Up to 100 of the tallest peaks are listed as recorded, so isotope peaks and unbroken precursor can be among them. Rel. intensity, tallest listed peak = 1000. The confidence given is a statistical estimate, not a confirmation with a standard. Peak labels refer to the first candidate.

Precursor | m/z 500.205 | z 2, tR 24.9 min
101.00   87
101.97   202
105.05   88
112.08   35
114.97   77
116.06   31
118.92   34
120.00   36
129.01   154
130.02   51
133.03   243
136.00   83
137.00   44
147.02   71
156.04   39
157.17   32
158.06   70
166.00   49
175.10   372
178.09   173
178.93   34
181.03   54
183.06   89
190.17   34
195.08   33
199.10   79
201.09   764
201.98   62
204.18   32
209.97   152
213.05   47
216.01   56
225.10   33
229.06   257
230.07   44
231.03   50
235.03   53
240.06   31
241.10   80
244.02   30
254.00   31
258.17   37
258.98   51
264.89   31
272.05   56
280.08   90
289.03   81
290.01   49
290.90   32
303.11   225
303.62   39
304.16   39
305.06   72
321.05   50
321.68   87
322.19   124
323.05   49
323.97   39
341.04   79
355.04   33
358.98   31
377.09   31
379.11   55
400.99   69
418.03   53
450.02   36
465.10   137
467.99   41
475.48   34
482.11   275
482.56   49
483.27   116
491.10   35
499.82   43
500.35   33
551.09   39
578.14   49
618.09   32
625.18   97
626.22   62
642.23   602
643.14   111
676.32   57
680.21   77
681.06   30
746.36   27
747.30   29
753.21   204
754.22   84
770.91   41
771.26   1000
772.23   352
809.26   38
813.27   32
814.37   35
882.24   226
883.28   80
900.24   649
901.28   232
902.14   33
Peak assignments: y1 +R = 175.10 | y2 +F = 322.19 | y3 +C(+57.02) = 482.11 | y4 +C(+57.02) = 642.23 | y4^2+ = 321.68 | y5 +E = 771.26 | y6 +E = 900.24 | b2 +VE = 229.06 | y1-NH3 = 158.06 | y3-NH3 = 465.10 | y4-NH3 = 625.18 | y5-H2O = 753.21 | y6-H2O = 882.24 | a2 = 201.09 | imm F = 120.00 | y4 M+1 = 643.14 | y5 M+1 = 772.23 | y6 M+1 = 901.28
Candidate: VEEC(+57.02)C(+57.02)FR, probability 99%
Modifications: carbamidomethylation on C4 and carbamidomethylation on C5
Elemental formula: C40H62N12O14S2
Intensity explained: 53%
Order taken from the database: none

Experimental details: Cleavage enzyme: trypsin. Fragmentation type: HCD. Fragment tolerance: 0.5 m/z.